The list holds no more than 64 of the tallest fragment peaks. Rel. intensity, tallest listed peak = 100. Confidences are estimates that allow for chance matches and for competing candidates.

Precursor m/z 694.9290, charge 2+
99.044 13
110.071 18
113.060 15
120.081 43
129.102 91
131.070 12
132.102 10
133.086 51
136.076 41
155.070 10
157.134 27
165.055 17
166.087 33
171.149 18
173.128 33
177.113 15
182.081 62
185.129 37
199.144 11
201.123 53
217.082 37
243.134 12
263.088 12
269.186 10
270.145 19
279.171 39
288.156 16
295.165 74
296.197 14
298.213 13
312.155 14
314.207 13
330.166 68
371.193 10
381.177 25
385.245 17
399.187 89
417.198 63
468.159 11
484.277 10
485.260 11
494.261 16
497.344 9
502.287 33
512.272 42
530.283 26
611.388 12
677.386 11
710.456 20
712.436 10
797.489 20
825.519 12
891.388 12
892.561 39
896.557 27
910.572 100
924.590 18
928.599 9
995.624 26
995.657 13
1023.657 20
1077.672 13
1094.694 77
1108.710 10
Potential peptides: {"VVKVANVSLLALY": "confident, 99%"}
Mods: none
Theoretical neutral mass: 1387.8439 Da
Share of listed intensity explained: 33%
Bond coverage: 9 of 12
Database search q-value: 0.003
Precursor neutral mass: 1387.843 Da
Residues the ladder does not order: K3-A5
Peaks accounted for:
- y1 +Y, 182.081
- y2 +L, 295.165
- b2 +VV, 199.144
- b5 +KVA, 497.344
- b6 +N, 611.388
- b7 +V, 710.456
- b8 +S, 797.489
- b9 +L, 910.572
- b10 +L, 1023.657
- b11 +A, 1094.694
- b9-18, 892.561
- b11-17, 1077.672
- a2, 171.149
- a10, 995.657
- int SLL-18, 296.197
- int LLA, 298.213
- int SLL, 314.207
- int SLLA, 385.245
- imm(Y), 136.076

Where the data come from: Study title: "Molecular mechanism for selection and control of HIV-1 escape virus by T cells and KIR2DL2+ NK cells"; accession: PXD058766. Species in the dataset: Homo sapiens and Human immunodeficiency virus 1. Sample conditions: strain: CD4.221-C*12:02; material: B lymphoblastoid cells; treatment: HIV-1 NL4-3 PolV472A infection; genotype: virus Pol V472A mutant; time: 3 days post infection; extract: HLA class I peptides (W6/32 immunoprecipitation); fraction: even fraction pool. Which protease was used? None; the peptides were measured undigested. The peptides were measured on Q Exactive HF.